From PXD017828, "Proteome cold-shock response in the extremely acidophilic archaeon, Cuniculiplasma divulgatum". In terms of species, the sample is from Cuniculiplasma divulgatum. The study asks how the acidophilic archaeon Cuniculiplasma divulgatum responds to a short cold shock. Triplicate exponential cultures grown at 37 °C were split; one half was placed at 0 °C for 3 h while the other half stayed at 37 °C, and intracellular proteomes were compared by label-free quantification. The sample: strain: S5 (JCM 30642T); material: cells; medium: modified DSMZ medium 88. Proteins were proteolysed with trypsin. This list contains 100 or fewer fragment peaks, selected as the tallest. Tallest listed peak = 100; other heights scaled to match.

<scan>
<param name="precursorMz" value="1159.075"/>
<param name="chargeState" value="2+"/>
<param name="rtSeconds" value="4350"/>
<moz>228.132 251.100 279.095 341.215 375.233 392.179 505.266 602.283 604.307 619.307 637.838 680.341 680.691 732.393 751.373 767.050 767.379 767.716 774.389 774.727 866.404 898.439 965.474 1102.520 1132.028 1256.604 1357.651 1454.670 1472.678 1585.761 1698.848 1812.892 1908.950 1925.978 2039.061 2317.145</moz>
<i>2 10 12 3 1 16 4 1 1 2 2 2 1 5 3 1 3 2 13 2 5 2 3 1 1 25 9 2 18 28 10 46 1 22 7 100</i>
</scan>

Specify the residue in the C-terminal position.
Arginine (R)

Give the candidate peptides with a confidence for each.
DYLINLIDTPGHVDFGGDVTR, 0.99

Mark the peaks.
y3 = 375.233, y6 = 604.307, y7 = 751.373, y8 = 866.404, y9 = 965.474, y10 = 1102.520, y12 = 1256.604, y13 = 1357.651, y14 = 1472.678, y15 = 1585.761, y16 = 1698.848, y17 = 1812.892, y18 = 1925.978, y19 = 2039.061, b2 = 279.095, b3 = 392.179, b4 = 505.266, b5 = 619.307, b6 = 732.393, y14-H2O = 1454.670, y17-NH3 2+ = 898.439, y18-NH3 = 1908.950, b5-NH3 = 602.283, a2 = 251.100, parent = 2317.145

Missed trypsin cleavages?
It has none.

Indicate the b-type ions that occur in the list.
b2, b3, b4, b5 and b6.